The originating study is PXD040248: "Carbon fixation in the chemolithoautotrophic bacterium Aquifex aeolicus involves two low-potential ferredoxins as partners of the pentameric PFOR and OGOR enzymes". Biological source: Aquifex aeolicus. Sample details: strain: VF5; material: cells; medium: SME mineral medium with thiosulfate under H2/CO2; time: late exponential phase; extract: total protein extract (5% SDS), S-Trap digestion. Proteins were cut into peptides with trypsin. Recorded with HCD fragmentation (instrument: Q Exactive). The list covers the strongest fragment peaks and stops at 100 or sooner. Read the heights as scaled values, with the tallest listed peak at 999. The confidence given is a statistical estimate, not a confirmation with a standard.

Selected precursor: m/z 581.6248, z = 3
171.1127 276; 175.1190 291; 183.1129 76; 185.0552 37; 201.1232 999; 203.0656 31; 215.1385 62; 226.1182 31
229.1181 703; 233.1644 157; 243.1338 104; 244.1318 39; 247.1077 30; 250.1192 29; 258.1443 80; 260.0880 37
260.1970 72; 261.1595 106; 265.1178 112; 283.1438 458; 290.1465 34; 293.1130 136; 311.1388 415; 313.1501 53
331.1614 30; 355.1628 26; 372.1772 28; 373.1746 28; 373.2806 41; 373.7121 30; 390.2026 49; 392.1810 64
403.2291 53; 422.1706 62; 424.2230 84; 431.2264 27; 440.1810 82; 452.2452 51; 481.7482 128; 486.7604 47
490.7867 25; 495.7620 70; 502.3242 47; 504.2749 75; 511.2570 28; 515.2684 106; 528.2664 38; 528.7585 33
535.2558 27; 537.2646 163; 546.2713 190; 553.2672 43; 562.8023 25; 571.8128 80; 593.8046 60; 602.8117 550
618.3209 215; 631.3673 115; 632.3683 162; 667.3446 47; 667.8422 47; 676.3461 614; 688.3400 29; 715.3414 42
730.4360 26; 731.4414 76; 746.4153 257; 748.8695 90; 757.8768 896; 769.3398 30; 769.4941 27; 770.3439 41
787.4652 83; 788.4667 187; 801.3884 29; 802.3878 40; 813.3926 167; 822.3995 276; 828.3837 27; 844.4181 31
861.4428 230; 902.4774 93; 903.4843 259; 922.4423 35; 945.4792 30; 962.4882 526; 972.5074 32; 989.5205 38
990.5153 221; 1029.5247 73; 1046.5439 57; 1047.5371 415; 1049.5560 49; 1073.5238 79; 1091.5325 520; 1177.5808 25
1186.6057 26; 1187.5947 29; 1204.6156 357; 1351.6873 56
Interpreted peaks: a(2) 201.1232, y(12) 2+ 757.8768, b(2) 229.1181, y(11) 2+ 676.3461, y(10) 2+ 602.8117, y(8) 962.4882, y(9) 1091.5325, YF-CO internal 283.1438, YF internal 311.1388, y(10) 1204.6156, y(1) 175.1190, y(13) 2+ 822.3995, y(6) 746.4153, y(7) 861.4428, y(5) 618.3209, y(9) 2+ 546.2713, y(13)-H2O 2+ 813.3926, y(9)-H2O 2+ 537.2646, FL-CO internal 233.1644, EY internal 293.1130, y(8) 2+ 481.7482, EY-CO internal 265.1178, FL internal 261.1595, LE internal 243.1338, y(12)-H2O 2+ 748.8695, YFL internal 424.2230, EYF internal 440.1810, y(9)-H2O 1073.5238, y(4) 504.2749, b(3) 392.1810, EYF-H2O internal 422.1706, TL internal 215.1385, y(10)-H2O 2+ 593.8046, y(11) 1351.6873, y(3) 403.2291, FLE internal 390.2026, y(11)-H2O 2+ 667.3446, y(11)-H2O 2+ isotope 667.8422, EYFL internal 553.2672, y(4)-NH3 2+ 244.1318, y(2) 290.1465, y(7)-NH3 844.4181, y(6) 2+ 373.7121, y(10)-NH3 1187.5947, y(7) 2+ 431.2264, y(10)-H2O 1186.6057
Putative peptide: VEYFLETDKNTLDR, very high
Modifications: none
Molecular formula: C77H119N19O27
Theoretical neutral mass: 1741.8523 Da
Intensity explained: 72%
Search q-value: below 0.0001
Stretches of unproven order: none